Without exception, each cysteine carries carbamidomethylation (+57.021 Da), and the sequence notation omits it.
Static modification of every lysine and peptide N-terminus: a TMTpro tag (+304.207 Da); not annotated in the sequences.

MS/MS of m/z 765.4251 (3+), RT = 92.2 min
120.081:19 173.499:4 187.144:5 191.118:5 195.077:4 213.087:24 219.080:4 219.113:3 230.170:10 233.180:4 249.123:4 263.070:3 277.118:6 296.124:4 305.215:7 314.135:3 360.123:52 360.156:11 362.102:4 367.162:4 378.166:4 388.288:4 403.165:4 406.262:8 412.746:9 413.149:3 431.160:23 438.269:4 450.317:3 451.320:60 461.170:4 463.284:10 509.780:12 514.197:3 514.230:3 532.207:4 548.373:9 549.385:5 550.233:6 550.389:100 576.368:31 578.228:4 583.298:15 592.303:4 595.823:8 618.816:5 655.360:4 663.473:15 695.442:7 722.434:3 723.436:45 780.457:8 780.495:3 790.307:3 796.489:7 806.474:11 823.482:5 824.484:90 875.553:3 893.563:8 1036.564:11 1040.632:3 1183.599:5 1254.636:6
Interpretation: TGLFTPDM(+15.99)AFETIVK (prob. 99%)
Elemental formula: C93[13C]14H170N18[15N]4O30S | Calculated mass: 2293.2525 Da | Mass error: +0.4 ppm | Backbone bonds with an ion: 12 of 14 | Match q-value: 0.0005 | Protein: Isoform 5 of Dynamin-1 (Dnm1, P21575-5) | Protein positions: 400-414 | Protein's organism: Rattus norvegicus | Neutral mass: 2293.253 Da
Labelled peaks: 451.32 y1 +K, 550.39 y2 +V, 663.47 y3 +I, 893.56 y5 +ET, 1040.63 y6 +F, 406.26 b1 +T, 463.28 b2 +G, 576.37 b3 +L, 723.44 b4 +F, 824.48 b5 +T, 1036.56 b7 +PD, 1183.60 b8 +M(+15.99), 1254.64 b9 +A, 875.55 y5-H2O, 806.47 b5-H2O, 548.37 a3, 695.44 a4, 796.49 a5, 191.12 int(AF-CO), 213.09 int(PD), 219.08 int(M(+15.99)A), 219.11 int(AF), 249.12 int(FT), 263.07 int(DM(+15.99)), 277.12 int(FE), 296.12 int(TPD-H2O), 314.14 int(TPD), 360.12 int(PDM(+15.99)), 360.16 int(FET-H2O), 378.17 int(FET), 431.16 int(PDM(+15.99)A), 461.17 int(TPDM(+15.99)), 578.23 int(PDM(+15.99)AF), 120.08 F immonium, 305.22 cleaved tag

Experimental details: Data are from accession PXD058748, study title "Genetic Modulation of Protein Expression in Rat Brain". Material from Rattus norvegicus was analysed. Sample details: material: whole brain. The protease here was trypsin. Run on Orbitrap Fusion, fragmented with HCD.